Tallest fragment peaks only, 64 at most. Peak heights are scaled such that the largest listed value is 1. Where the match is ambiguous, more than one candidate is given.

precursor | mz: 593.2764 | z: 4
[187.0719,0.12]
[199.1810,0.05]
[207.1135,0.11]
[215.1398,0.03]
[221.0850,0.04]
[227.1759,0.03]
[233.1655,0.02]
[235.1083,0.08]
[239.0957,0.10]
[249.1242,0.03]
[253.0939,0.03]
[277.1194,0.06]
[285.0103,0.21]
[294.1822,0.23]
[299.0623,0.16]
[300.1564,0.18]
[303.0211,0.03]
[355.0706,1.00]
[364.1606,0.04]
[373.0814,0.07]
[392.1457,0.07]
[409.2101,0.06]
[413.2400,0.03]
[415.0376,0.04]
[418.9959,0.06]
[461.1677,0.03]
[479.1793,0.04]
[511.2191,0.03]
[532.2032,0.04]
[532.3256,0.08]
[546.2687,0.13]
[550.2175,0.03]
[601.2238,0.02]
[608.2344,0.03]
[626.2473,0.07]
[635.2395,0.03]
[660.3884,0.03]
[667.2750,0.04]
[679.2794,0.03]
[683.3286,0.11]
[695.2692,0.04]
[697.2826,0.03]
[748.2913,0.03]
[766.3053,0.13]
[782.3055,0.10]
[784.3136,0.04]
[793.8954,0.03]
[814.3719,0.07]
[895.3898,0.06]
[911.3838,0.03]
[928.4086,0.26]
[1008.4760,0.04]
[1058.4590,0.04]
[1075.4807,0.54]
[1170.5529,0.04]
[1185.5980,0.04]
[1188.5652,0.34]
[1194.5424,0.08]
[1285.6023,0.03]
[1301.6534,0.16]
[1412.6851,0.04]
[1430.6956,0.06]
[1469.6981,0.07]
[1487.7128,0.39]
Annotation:
y2 +FK: 294.1822
y3 +D: 409.2101
y4 +H: 546.2687
y5 +H: 683.3286
y6 +M: 814.3719
y7 +N: 928.4086
y8 +F: 1075.4807
y9 +L: 1188.5652
y10 +L: 1301.6534
y11 +E: 1430.6956
y12 +G: 1487.7128
y13++ +V: 793.8954
b2 +FS: 235.1083
b4 +FE: 511.2191
b5 +D: 626.2473
b6 +A: 697.2826
b7 +S: 784.3136
y7-NH3: 911.3838
y8-NH3: 1058.4590
y9-H2O: 1170.5529
y11-H2O: 1412.6851
y12-H2O: 1469.6981
b5-H2O: 608.2344
b6-H2O: 679.2794
b7-H2O: 766.3053
a2: 207.1135
int DA: 187.0719
int LL-CO: 199.1810
int LL: 227.1759
int FE-CO: 249.1242
int HD: 253.0939
int FE: 277.1194
int GEL: 300.1564
int FED: 392.1457
int GELL: 413.2400
int SFED: 479.1793
Best match: FSFEDASVGELLFNMHHDFK
Certainty: confident
Calculated monoisotopic mass: 2369.0787 Da; Precursor mass error: -0.9 ppm; Intensity explained: 60%; Bond coverage: 16 of 19; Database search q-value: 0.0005; Source protein: Carboxy-S-adenosyl-L-methionine synthase (cmoA, A0A7H8UGT7); Location: 166-185; Species: Enterobacter cloacae; Order not shown by the fragments: F1-S2, F3-E4, F19-K20

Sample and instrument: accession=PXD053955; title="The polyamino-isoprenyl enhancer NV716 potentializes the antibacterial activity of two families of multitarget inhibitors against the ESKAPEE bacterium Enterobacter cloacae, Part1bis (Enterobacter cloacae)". The biological source of the sample is Enterobacter cloacae. The protease here was trypsin. The peptides were measured on Q Exactive Plus. Fragments with a clear isotope pattern were recalculated as singly charged ions.